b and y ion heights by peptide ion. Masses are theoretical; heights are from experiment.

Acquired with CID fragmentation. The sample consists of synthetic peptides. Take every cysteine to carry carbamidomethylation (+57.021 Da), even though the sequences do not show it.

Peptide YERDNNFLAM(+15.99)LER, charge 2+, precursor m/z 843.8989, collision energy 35
[697.846, 100] [y_11++]
[1123.517, 79] [b_9]
[1123.556, 79] [y_9]
[564.241, 75] [b_4]
[564.281, 75] [y_4]
[1512.679, 37] [b_12]
[1052.480, 24] [b_8]
[748.402, 21] [y_6]
[1009.514, 19] [y_8]
[635.318, 18] [y_5]
[1238.583, 15] [y_10]
[449.214, 13] [b_3]
[939.396, 13] [b_7]
[678.284, 12] [b_5]
[895.471, 11] [y_7]
[792.327, 10] [b_6]
[1270.552, 10] [b_10]
[417.246, 8] [y_3]
[1383.636, 5] [b_11]
[762.367, 5] [y_12++]
[470.201, 4] [b_7++]
[692.322, 3] [b_11++]
[293.113, 3] [b_2]
[448.239, 2] [y_7++]
[304.162, 2] [y_2]
[562.262, 2] [b_9++]
[562.282, 2] [y_9++]
[505.260, 1] [y_8++]
[1394.685, 1] [y_11]

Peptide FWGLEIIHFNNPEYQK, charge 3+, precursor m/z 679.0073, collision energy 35
[851.433, 100] [y_14++]
[766.381, 9] [y_12++]
[334.155, 8] [b_2]
[944.473, 7] [y_15++]
[944.954, 7] [b_15++]
[701.859, 3] [y_11++]
[822.923, 3] [y_13++]
[588.775, 2] [y_9++]
[645.317, 2] [y_10++]
[664.330, 2] [y_5]
[391.176, 1] [b_3]
[633.303, 1] [b_5]
[1039.484, 1] [y_8]
[504.261, 1] [b_4]
[892.416, 1] [y_7]
[1176.543, 1] [y_9]
[880.925, 1] [b_14++]
[572.303, 1] [b_9++]
[778.373, 1] [y_6]
[746.387, 1] [b_6]
[438.235, 1] [y_3]
[799.394, 1] [b_13++]
[859.471, 1] [b_7]
[629.324, 1] [b_10++]
[284.142, 1] [y_4++]
[498.769, 1] [b_8++]
[332.669, 1] [y_5++]
[996.530, 1] [b_8]
[686.346, 1] [b_11++]
[734.872, 1] [b_12++]
[446.712, 1] [y_7++]
[520.246, 1] [y_8++]
[1289.627, 1] [y_10]
[275.171, 1] [y_2]
[567.277, 1] [y_4]
[1371.684, 1] [b_11]
[1257.641, 1] [b_10]
[389.690, 1] [y_6++]
[219.621, 1] [y_3++]
[1143.599, 1] [b_9]
[1402.711, 1] [y_11]

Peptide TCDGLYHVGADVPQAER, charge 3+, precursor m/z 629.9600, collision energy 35
[813.897, 100] [y_15++]
[814.405, 100] [y_7]
[600.310, 46] [y_5]
[756.384, 23] [y_14++]
[595.251, 16] [b_11++]
[644.785, 14] [b_12++]
[300.659, 13] [y_5++]
[942.464, 12] [y_9]
[671.331, 11] [y_12++]
[262.086, 7] [b_2]
[699.378, 6] [y_6]
[757.341, 6] [b_14++]
[424.174, 5] [b_7++]
[893.912, 5] [y_16++]
[1288.563, 4] [b_12]
[847.340, 4] [b_7]
[377.113, 4] [b_3]
[473.708, 4] [b_8++]
[589.799, 3] [y_11++]
[885.442, 3] [y_8]
[503.257, 3] [y_4]
[521.270, 3] [y_10++]
[1041.532, 3] [y_10]
[375.199, 2] [y_3]
[537.737, 2] [b_10++]
[502.219, 2] [b_9++]
[547.218, 2] [b_5]
[727.873, 1] [y_13++]
[1189.494, 1] [b_11]
[710.281, 1] [b_6]
[693.311, 1] [b_13++]
[350.193, 1] [y_6++]
[1074.467, 1] [b_10]
[946.409, 1] [b_8]
[443.225, 1] [y_8++]
[434.134, 1] [b_4]
[471.736, 1] [y_9++]
[304.162, 1] [y_2]
[792.859, 1] [b_15++]
[1003.430, 1] [b_9]
[1178.591, 1] [y_11]
[252.132, 1] [y_4++]
[188.103, 1] [y_3++]
[1454.739, 1] [y_13]
[1341.655, 1] [y_12]

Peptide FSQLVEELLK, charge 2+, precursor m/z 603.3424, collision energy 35
[843.519, 100] [y_7]
[730.435, 86] [y_6]
[631.366, 61] [y_5]
[575.319, 42] [b_5]
[486.292, 27] [y_8++]
[971.577, 27] [y_8]
[476.250, 25] [b_4]
[502.324, 18] [y_4]
[363.166, 16] [b_3]
[1059.572, 16] [b_9]
[1058.609, 9] [y_9]
[373.281, 8] [y_3]
[235.108, 8] [b_2]
[260.197, 5] [y_2]
[946.488, 5] [b_8]
[704.361, 4] [b_6]
[529.808, 4] [y_9++]
[833.404, 3] [b_7]
[365.721, 2] [y_6++]
[422.263, 1] [y_7++]
[316.187, 1] [y_5++]

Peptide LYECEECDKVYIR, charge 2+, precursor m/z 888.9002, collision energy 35
[750.827, 100] [y_11++]
[678.430, 98] [y_5]
[686.305, 82] [y_10++]
[1082.530, 72] [y_8]
[451.266, 67] [y_3]
[832.358, 62] [y_12++]
[1326.534, 55] [b_10]
[953.487, 49] [y_7]
[1211.573, 47] [y_9]
[550.335, 38] [y_4]
[824.313, 37] [b_6]
[1099.371, 33] [b_8]
[793.457, 30] [y_6]
[1371.603, 27] [y_10]
[1602.682, 25] [b_12]
[1500.646, 24] [y_11]
[1489.597, 17] [b_11]
[1227.466, 14] [b_9]
[801.844, 8] [b_12++]
[277.155, 7] [b_2]
[695.271, 7] [b_5]
[288.203, 7] [y_2]
[406.197, 6] [b_3]
[606.290, 4] [y_9++]
[541.769, 4] [y_8++]
[984.344, 4] [b_7]
[566.228, 3] [b_4]
[614.236, 2] [b_9++]
[1663.709, 1] [y_12]
[397.232, 1] [y_6++]
[477.247, 1] [y_7++]
[745.302, 1] [b_11++]

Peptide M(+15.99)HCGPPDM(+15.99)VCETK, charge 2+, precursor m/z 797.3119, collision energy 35
[1149.491, 100] [y_10]
[1309.522, 95] [y_11]
[1092.470, 76] [y_9]
[783.338, 46] [y_6]
[285.102, 43] [b_2]
[445.132, 34] [b_3]
[502.154, 31] [b_4]
[723.794, 31] [y_12++]
[724.259, 31] [b_12++]
[811.286, 28] [b_7]
[537.234, 28] [y_4]
[655.265, 24] [y_11++]
[1057.390, 24] [b_9]
[1346.463, 19] [b_11]
[995.417, 11] [y_8]
[546.739, 10] [y_9++]
[636.302, 10] [y_5]
[1217.421, 8] [b_10]
[248.160, 8] [y_2]
[958.322, 7] [b_8]
[673.735, 7] [b_11++]
[377.203, 6] [y_3]
[898.365, 5] [y_7]
[1447.511, 5] [b_12]
[599.206, 4] [b_5]
[696.259, 4] [b_6]
[609.214, 2] [b_10++]
[392.172, 1] [y_6++]
[406.147, 1] [b_7++]
[1446.581, 1] [y_12]
[575.249, 1] [y_10++]